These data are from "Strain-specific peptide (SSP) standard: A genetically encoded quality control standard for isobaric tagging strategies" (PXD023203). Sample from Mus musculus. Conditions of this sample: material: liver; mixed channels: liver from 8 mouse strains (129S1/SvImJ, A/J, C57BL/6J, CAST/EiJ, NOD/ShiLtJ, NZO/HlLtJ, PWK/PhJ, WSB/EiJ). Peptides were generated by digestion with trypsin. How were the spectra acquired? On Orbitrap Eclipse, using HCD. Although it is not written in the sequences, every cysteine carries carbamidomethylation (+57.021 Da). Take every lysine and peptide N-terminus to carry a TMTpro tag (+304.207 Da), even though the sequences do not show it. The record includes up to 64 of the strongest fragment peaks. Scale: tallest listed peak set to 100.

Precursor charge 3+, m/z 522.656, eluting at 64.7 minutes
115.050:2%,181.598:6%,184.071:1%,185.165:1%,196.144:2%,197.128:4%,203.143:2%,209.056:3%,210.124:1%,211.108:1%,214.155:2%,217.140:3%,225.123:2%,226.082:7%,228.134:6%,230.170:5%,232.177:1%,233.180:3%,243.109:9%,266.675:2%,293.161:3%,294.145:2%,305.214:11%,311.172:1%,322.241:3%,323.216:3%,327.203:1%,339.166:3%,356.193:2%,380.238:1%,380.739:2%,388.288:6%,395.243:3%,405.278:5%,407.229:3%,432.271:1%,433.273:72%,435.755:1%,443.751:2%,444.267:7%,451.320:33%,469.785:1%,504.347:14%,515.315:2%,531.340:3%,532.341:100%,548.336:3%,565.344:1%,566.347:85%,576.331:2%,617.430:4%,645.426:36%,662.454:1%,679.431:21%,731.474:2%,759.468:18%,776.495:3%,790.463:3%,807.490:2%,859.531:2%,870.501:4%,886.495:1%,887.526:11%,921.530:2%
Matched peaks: 451.320: y1, 566.347: y2, 679.431: y3, 807.490: y4, 921.530: y5, 433.273: b1, 532.341: b2, 645.426: b3, 759.468: b4, 887.526: b5, 548.336: y2-H2O, 790.463: y4-NH3, 395.243: y4-H2O++, 515.315: b2-NH3, 870.501: b5-NH3, 405.278: a1, 504.347: a2, 617.430: a3, 731.474: a4, 859.531: a5, 228.134: internal LN, 243.109: internal NQ, 327.203: internal VLN, 356.193: internal LNQ, 305.214: intact tag
Top hit: QVLNQIDK, 0.99
PTMs: only the fixed ones
Calculated monoisotopic mass: 1564.9434 Da
Bonds covered: 7 of 7
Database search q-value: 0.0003
From protein: Alpha-2-HS-glycoprotein (Ahsg, P29699)
Order not shown by the fragments: none